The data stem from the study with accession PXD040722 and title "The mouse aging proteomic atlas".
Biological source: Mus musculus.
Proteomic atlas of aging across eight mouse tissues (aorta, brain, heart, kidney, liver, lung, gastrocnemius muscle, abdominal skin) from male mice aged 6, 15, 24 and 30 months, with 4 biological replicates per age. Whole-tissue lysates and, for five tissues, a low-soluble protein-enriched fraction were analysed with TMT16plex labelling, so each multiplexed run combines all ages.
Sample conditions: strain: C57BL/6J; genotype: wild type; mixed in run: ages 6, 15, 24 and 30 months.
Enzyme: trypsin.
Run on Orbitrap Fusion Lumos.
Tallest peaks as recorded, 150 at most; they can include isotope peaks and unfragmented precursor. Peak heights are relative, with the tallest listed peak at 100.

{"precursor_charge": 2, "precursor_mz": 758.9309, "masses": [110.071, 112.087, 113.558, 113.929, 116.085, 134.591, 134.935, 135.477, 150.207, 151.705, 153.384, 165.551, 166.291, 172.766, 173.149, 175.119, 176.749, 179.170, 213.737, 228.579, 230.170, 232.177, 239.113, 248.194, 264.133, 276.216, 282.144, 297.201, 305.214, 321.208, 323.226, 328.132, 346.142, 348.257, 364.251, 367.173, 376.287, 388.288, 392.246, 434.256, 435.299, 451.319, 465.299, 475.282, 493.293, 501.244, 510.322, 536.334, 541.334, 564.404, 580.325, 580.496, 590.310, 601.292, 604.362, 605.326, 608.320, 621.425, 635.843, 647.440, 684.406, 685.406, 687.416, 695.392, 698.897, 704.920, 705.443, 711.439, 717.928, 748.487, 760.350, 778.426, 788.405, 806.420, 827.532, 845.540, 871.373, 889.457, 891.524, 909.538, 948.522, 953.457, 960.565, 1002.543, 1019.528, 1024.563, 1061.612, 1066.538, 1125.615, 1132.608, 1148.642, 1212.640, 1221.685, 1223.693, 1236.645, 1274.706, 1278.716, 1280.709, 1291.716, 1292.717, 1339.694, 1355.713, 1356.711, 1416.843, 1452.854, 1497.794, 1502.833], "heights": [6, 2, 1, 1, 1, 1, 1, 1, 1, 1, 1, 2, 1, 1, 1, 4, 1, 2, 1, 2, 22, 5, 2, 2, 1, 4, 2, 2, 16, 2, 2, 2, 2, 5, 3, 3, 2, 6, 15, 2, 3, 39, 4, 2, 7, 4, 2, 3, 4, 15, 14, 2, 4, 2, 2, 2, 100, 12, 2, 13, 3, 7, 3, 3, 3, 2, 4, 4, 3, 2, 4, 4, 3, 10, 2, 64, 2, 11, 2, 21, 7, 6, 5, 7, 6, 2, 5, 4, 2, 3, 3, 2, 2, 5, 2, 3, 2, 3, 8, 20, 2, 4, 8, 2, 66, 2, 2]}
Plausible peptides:
1. [TMTpro]-STDPTM[Oxidation]IK[TMTpro] (99%)
Elemental formula: C53[13C]14H115N11[15N]4O21S | Precursor error: +0.6 ppm | Matched intensity: 55% | Bonds covered: 6 of 7 | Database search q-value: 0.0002 | Protein match: AP-3 complex subunit beta-1 (Ap3b1, Q9Z1T1) | Species: Mus musculus | Neutral mass: 1515.847 Da | Order not shown by the fragments: P4-T5
Interpreted peaks: 305.214 cleaved tag, 328.132 int PTM[Oxidation]-18, 346.142 int PTM[Oxidation], 364.251 a(1), 392.246 b(1), 451.319 y(1), 465.299 a(2), 475.282 b(2)-18, 493.293 b(2), 564.404 y(2), 580.325 a(3), 590.310 b(3)-18, 608.320 b(3), 647.440 y(3)-64, 711.439 y(3), 748.487 y(4)-64, 778.426 a(5), 788.405 b(5)-18, 806.420 b(5), 845.540 y(5)-64, 889.457 b(6)-64, 891.524 y(5)-18, 909.538 y(5), 953.457 b(6), 960.565 y(6)-64, 1002.543 b(7)-64, 1024.563 y(6), 1061.612 y(7)-64, 1066.538 b(7), 1125.615 y(7)